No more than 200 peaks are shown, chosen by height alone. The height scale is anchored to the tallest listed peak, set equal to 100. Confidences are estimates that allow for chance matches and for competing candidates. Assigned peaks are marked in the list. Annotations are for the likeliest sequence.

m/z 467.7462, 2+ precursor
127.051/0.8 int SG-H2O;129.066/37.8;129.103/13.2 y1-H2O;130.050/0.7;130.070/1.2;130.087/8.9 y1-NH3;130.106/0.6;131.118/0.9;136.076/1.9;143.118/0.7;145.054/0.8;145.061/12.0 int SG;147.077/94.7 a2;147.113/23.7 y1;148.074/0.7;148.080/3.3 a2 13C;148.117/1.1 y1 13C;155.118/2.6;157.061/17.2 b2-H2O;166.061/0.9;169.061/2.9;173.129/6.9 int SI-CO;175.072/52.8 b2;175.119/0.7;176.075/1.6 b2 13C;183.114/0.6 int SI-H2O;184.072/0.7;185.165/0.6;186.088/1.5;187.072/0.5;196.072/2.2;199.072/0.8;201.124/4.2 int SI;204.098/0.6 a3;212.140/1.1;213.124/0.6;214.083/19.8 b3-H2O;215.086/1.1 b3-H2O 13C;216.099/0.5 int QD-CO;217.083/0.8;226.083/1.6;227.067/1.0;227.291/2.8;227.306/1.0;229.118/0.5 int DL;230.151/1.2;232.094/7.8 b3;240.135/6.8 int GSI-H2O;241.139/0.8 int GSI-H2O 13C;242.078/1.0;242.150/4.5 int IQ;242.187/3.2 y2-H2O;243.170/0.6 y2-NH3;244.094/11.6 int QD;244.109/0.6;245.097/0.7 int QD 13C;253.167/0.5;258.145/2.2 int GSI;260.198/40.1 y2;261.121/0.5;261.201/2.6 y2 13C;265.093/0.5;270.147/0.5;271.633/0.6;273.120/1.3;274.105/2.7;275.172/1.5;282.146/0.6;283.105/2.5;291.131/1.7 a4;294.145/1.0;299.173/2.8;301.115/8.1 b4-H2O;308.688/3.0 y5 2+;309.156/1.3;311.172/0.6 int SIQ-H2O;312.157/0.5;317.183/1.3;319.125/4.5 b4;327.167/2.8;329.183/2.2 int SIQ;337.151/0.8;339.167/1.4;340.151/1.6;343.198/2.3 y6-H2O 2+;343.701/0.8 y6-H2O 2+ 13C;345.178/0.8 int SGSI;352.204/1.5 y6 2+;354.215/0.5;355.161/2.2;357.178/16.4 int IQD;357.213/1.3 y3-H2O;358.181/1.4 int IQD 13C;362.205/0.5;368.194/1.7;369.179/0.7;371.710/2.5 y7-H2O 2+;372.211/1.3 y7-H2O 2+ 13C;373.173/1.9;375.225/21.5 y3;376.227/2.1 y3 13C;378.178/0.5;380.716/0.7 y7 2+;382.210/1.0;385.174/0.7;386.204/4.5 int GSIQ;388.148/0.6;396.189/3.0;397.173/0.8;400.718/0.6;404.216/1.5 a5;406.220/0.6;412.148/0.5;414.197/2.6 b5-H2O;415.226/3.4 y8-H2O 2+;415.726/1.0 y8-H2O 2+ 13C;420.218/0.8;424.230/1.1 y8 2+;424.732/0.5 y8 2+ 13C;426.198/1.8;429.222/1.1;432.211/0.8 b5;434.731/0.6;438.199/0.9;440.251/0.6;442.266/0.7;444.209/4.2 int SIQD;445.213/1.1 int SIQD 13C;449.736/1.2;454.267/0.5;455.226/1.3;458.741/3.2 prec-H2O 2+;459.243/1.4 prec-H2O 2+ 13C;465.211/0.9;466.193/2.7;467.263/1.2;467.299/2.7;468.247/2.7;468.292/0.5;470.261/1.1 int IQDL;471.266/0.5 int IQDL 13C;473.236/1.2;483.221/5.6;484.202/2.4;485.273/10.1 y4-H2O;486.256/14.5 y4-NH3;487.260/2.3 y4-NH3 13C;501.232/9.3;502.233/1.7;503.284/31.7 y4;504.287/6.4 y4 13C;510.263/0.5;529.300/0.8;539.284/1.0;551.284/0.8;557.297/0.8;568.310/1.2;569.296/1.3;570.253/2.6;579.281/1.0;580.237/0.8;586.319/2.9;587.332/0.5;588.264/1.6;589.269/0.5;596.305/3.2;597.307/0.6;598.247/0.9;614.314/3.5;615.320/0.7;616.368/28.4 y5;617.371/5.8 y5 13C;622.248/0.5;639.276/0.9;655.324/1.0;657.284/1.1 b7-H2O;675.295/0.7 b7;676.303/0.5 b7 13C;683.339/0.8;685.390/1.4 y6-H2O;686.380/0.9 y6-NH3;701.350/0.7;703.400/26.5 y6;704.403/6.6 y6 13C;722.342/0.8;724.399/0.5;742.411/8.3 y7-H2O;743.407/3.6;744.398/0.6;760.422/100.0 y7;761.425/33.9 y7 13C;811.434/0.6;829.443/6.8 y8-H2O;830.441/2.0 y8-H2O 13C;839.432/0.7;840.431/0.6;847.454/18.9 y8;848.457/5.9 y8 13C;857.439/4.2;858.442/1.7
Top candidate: SSGSIQDLK, 99%
Mods: none; Matched intensity: 80%; Cleavages seen: 8 of 8; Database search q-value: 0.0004; Observed mass: 933.478 Da

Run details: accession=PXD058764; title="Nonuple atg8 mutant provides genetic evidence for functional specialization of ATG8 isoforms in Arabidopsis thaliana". Organism: Arabidopsis thaliana. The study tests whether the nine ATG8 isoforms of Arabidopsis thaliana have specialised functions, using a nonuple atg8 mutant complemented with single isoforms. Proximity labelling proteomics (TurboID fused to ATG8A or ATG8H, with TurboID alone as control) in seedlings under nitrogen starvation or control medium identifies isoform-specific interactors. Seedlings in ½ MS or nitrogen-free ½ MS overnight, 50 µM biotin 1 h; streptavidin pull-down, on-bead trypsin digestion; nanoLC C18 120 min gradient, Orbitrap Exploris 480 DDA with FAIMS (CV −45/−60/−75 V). Conditions of this sample: strain: Col-0; material: seedlings, 7-day-old; extract: streptavidin pull-down of biotinylated proteins, on-bead trypsin digest. Cleaved with trypsin. Instrument and fragmentation method: Orbitrap Exploris 480, HCD.